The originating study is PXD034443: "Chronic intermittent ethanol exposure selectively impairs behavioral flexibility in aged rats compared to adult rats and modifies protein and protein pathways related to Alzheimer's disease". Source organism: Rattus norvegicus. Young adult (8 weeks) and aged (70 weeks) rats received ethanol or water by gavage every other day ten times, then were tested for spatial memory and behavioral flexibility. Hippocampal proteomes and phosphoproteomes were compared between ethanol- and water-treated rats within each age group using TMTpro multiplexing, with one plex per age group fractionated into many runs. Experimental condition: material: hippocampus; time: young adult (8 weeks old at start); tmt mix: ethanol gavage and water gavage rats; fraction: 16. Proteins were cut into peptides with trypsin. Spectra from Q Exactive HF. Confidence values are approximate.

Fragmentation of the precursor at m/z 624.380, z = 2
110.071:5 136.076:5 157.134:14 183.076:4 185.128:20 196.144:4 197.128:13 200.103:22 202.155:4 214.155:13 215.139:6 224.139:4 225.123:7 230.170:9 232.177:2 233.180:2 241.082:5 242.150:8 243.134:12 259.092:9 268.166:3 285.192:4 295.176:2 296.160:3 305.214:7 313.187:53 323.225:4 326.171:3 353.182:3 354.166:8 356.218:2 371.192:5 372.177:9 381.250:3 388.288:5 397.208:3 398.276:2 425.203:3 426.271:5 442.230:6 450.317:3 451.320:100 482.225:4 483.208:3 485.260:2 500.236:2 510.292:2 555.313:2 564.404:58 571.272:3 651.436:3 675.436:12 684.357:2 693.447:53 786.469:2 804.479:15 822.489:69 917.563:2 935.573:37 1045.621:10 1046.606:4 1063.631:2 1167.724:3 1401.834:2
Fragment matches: 451.320 = y1 +K[+304.2071] | 564.404 = y2 +I | 693.447 = y3 +E | 822.489 = y4 +E | 935.573 = y5 +L | 1063.631 = y6 +Q | 185.128 = b2 +IA | 313.187 = b3 +Q | 426.271 = b4 +L | 555.313 = b5 +E | 684.357 = b6 +E | 675.436 = y3-H2O | 804.479 = y4-H2O | 917.563 = y5-H2O | 1045.621 = y6-H2O | 1046.606 = y6-NH3 | 295.176 = b3-H2O | 296.160 = b3-NH3 | 157.134 = a2 | 285.192 = a3 | 398.276 = a4 | 200.103 = AQ internal | 214.155 = QL-CO internal | 215.139 = LE-CO internal | 225.123 = LE-H2O internal | 241.082 = EE-H2O internal | 242.150 = QL internal | 243.134 = LE internal | 259.092 = EE internal | 353.182 = QLE-H2O internal | 354.166 = LEE-H2O internal | 371.192 = QLE internal | 372.177 = LEE internal | 442.230 = AQLE internal | 485.260 = LEEI internal | 500.236 = QLEE internal | 305.214 = whole tag
Likeliest peptide: IAQLEEIK[+304.2071]
Est. probability: 99%
Not ruled out: -
Cleavages seen: 6 of 7
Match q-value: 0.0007
Source protein: ATP synthase peripheral stalk subunit b, mitochondrial (Atp5pb, P19511)
Observed mass: 1246.745 Da
Stretches of unproven order: I1-A2